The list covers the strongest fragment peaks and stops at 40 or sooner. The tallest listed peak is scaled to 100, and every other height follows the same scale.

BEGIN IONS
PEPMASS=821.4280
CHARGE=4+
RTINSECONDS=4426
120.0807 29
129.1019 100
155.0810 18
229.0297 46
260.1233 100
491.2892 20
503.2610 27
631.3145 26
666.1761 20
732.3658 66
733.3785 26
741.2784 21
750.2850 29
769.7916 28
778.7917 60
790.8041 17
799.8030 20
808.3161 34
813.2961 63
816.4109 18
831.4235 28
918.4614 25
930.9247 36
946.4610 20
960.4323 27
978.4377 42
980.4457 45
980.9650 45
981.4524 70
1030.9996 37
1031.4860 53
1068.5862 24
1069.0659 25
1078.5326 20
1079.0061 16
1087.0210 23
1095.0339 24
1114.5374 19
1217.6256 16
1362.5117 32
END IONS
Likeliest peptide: KLEILQQQLQVANEARDSAQTSVTQAQRE
Confidence: highly likely
Modified residues: none; Elemental formula: C136H232N44O50; Theoretical neutral mass: 3281.6964 Da; Mass error: -4.1 ppm; Share of listed intensity explained: 26%; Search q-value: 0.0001; Precursor neutral mass: 3281.683 Da; Order not fixed by the main ion series: K1-Q8, A12-A19, Q20-T21, A26-E29
Peak annotations: 491.2892 (b8++) | 503.2610 (y4) | 631.3145 (y5) | 732.3658 (y6) | 831.4235 (y7) | 918.4614 (y8) | 981.4524 (y18++) | 1030.9996 (y19++) | 1068.5862 (b19++) | 1095.0339 (y20++) | 1217.6256 (b22-H2O++)

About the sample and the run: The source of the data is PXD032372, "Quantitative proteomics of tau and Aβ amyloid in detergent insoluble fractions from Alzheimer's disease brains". The sample comes from Homo sapiens. Sample conditions: material: frontal cortex; clinical group: Alzheimer's disease. The proteins had been digested by Lys-N. Recorded with HCD fragmentation (instrument: Orbitrap Eclipse).